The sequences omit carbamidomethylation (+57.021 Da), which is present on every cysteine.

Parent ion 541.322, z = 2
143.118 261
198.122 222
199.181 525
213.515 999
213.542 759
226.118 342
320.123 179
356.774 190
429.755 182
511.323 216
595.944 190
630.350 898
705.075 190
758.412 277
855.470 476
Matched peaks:
y6	630.35
y7 +Q	758.41
y8 +P	855.47
a2	199.18
Best candidate: LLPQGPTLSR (90%)
PTMs: none | Elemental formula: C48H84N14O14 | Intensity explained: 37% | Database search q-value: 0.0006 | Protein: ESX-5 secretion system ATPase EccB5 (eccB5, P9WNQ9) | Residues: 474-483 | Organism: Mycobacterium tuberculosis | Observed mass: 1080.629 Da | Order not shown by the fragments: G5-R10

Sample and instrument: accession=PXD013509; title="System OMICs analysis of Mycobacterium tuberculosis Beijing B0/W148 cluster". The sample was sourced from Mycobacterium tuberculosis. The sample: material: cells; medium: Middlebrook 7H9 with OADC; extract: whole-cell lysate, in-gel trypsin digest. Protease for the digest: trypsin. The data come from Q Exactive.